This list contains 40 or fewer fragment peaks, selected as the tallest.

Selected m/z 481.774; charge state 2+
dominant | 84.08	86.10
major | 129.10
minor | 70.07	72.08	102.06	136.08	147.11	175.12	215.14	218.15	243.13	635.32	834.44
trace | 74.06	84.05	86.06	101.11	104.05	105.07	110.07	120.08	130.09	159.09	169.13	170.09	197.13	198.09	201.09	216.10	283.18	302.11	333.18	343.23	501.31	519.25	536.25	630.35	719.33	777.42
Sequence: KGFELVNR
Reliability: very strong
Chemical formula: C43H71N13O12; Share of listed intensity explained: 47%; Cleavages seen: 5 of 7; From protein: 2-C-methyl-D-erythritol 4-phosphate cytidylyltransferase, chloroplastic (GLYMA_17G002400, K7MJ68); Location: 239-246; Protein's organism: Glycine max; Neutral mass: 961.533 Da; Residues the ladder does not order: L5-N7
Peak annotations: 86.10 = imm. L/I; 84.08 = imm. K-NH3; 834.44 = y7; 175.12 = y1; 72.08 = imm. V; 102.06 = imm. E; 120.08 = imm. F; 84.05 = imm. E-H2O; 501.31 = y4; 630.35 = y5; 777.42 = y6; 101.11 = a1

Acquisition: Sample: Glycine max. Leaf protein extracted with a plant total protein kit after methanol/acetone washes, tryptic digestion, shotgun LC-MS/MS on Orbitrap, Mascot search against soybean RefSeq. Protease: trypsin. Acquired on Q Exactive HF.